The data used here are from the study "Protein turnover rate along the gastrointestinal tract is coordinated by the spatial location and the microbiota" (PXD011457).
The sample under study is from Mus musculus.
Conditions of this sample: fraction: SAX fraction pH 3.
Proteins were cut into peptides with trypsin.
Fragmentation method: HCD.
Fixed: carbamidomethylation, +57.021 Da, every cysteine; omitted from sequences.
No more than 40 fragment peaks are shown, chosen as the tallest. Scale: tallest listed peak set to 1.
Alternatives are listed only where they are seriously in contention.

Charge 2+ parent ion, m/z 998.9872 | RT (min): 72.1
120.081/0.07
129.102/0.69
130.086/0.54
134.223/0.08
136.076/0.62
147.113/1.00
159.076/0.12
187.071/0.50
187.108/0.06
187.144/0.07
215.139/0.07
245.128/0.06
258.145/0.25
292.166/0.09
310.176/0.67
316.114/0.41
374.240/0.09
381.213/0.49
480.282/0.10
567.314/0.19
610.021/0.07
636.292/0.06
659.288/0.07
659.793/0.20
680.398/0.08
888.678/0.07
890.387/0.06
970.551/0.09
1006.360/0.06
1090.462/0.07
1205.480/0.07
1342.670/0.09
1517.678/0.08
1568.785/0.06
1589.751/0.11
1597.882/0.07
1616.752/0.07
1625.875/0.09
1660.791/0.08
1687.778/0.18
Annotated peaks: y1+ at 147.113 | y2+ at 310.176 | y3+ at 381.213 | y4+ at 480.282 | y5+ at 567.314 | y6+ at 680.398 | y13+ at 1568.785 | b2+ at 187.071 | b3+ at 316.114 | b11++ at 659.288 | b13+ at 1517.678 | b14+ at 1616.752 | y1-H2O+ at 129.102 | y1-NH3+ at 130.086 | y2-H2O+ at 292.166 | a2+ at 159.076 | internal SV at 187.108 | internal SVA at 258.145 | imm. Y at 136.076
Call: GEELSCEERNLLSVAYK
P(correct): 99%
Mods: only the fixed ones; Chemical formula: C84H137N23O31S; Explained intensity: 77%; Bonds covered: 9 of 16; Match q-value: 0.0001; Protein: 14-3-3 protein sigma (Sfn, O70456); Position in protein: 33-49; Species: Mus musculus; Measured neutral mass: 1995.960 Da